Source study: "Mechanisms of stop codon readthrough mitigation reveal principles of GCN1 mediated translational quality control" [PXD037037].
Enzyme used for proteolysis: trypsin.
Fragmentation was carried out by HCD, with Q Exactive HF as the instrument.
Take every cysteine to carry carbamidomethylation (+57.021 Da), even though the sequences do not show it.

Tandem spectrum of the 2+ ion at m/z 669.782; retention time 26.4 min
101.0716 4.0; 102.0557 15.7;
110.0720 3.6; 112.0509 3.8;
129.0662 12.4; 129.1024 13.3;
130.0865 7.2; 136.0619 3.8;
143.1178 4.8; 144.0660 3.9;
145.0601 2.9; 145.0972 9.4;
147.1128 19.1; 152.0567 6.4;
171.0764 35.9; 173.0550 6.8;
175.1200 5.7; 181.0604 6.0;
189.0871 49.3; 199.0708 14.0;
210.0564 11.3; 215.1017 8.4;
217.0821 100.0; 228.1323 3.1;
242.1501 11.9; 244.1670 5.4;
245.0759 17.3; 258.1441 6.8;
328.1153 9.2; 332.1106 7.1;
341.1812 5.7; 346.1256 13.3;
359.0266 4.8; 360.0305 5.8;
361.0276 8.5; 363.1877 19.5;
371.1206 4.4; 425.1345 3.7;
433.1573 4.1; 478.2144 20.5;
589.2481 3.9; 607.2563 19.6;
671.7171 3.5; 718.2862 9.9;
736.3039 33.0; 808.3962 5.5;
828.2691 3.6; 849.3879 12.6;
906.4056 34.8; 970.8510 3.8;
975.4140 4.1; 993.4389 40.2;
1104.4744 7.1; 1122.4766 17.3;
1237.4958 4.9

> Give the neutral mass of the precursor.
The expression (m/z − 1.00728) × 2 evaluates to 1337.549 Da.

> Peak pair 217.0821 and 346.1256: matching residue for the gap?
That is a gap of 129.0435, so it matches glutamate (E) (residue mass 129.0426).

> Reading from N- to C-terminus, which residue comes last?
K, lysine.

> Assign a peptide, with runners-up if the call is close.
TDESGLEEDSEK, probability 0.99

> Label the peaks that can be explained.
102.0557 immonium E, 129.1024 y1-H2O, 130.0865 y1-NH3, 145.0601 SG internal, 147.1128 y1, 189.0871 a2, 199.0708 b2-H2O, 217.0821 b2, 245.0759 DE internal, 258.1441 y2-H2O, 328.1153 b3-H2O, 332.1106 DES internal, 346.1256 b3, 363.1877 y3, 433.1573 b4, 478.2144 y4, 589.2481 y5-H2O, 607.2563 y5, 718.2862 y6-H2O, 736.3039 y6, 849.3879 y7, 906.4056 y8, 993.4389 y9, 1104.4744 y10-H2O, 1122.4766 y10

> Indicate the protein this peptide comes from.
Host cell factor homolog hcf-1 (hcf-1, G5EC23, Caenorhabditis elegans), residues 518 to 529.